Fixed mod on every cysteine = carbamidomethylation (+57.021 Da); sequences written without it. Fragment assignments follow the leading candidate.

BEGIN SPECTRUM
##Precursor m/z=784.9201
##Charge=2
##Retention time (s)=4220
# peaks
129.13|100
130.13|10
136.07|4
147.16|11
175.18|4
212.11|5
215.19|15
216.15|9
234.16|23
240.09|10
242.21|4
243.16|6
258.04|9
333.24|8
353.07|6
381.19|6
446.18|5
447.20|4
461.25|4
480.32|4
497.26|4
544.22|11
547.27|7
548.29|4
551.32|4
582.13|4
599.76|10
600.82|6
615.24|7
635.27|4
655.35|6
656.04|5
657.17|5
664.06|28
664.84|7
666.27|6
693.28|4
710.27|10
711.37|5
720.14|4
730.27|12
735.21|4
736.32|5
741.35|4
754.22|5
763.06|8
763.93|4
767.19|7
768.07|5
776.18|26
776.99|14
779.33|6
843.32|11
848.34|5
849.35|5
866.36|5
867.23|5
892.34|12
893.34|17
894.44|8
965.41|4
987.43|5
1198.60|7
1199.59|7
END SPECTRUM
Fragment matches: {"129.13": "y1-H2O", "664.06": "y12 2+", "776.18": "prec-H2O 2+", "234.16": "y2", "215.19": "a2", "147.16": "y1", "710.27": "y6", "599.76": "y11 2+", "333.24": "y3", "547.27": "y5", "1198.60": "y11", "243.16": "b2", "987.43": "y9", "446.18": "y4", "711.37": "y6 isotope", "551.32": "y10 2+", "693.28": "y6-NH3", "136.07": "Imm-Y"}
Peptide candidates:
- EIKPNGGYYTLVSK [0.99]
Modifications: none
Calculated monoisotopic mass: 1567.8246 Da
Precursor error: +0.7 ppm
Explained intensity: 48%
Bond coverage: 10 of 13
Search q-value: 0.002
From protein: Melanoma-associated antigen B4 (Mageb4, A2A9R3)
Position in protein: 170-183
Organism: Mus musculus
Order not shown by the fragments: E1-I2, G6-Y8

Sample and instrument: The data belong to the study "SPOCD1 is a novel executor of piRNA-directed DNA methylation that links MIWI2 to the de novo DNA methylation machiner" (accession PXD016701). The sample derives from Mus musculus. Recorded for this sample: material: foetal testis; time: embryonic day 16.5; genotype: Spocd1 HA-tagged (Spocd1HA/+); treatment: benzonase; extract: anti-HA immunoprecipitation. Proteins were subjected to digestion with trypsin. Instrument = Orbitrap Fusion Lumos; fragmentation = HCD. Fragment masses are of low resolution, good to about 0.5 m/z.